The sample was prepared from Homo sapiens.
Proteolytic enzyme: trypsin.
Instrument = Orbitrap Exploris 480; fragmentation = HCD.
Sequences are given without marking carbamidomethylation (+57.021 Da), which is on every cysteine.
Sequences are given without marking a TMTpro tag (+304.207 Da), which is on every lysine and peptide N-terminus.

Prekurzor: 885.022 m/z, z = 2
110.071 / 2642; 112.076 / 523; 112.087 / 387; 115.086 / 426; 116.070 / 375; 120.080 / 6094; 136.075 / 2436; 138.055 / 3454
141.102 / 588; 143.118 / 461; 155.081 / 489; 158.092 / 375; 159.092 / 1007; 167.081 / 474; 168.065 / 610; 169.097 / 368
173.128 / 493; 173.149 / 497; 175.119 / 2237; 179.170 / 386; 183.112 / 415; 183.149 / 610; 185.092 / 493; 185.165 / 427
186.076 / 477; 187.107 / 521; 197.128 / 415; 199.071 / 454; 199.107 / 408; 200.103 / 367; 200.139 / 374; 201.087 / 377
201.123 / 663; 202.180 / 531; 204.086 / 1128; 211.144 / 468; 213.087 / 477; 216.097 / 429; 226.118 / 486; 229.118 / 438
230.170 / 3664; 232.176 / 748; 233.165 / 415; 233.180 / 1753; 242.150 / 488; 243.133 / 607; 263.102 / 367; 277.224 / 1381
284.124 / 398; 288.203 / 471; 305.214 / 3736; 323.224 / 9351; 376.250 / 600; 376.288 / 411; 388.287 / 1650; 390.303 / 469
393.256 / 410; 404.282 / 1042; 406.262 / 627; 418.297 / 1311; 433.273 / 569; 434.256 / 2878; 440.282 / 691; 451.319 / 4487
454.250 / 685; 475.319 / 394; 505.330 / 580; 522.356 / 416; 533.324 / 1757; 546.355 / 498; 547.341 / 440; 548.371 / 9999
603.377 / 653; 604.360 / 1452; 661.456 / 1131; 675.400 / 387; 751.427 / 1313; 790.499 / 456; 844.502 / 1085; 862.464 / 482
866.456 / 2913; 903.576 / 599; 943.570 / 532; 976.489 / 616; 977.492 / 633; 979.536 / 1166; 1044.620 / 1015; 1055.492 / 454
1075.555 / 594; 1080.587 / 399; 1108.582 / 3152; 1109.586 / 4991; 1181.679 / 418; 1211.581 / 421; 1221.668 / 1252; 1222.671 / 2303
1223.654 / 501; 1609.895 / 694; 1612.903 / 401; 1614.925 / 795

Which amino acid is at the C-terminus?
Lysine, symbol K.

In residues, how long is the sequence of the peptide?
Length: 10 residues.

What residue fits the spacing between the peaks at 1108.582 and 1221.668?
Gap: 113.086 | Match: leucine or isoleucine (L/I) | Residue mass: 113.084

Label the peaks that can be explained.
- 120.080: imm(F)
- 305.214: whole tag
- 406.262: a1
- 434.256: b1
- 451.319: y1
- 505.330: a2
- 533.324: b2
- 548.371: y2
- 604.360: b3
- 661.456: y3
- 751.427: b4
- 790.499: y4
- 866.456: b5
- 903.576: y5
- 979.536: b6
- 1080.587: a7
- 1108.582: b7
- 1221.668: b8

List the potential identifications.
EVAFDLEIPK (0.99)

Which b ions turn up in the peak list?
b1, b2, b3, b4, b5, b6, b7 and b8.

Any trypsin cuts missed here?
There are none.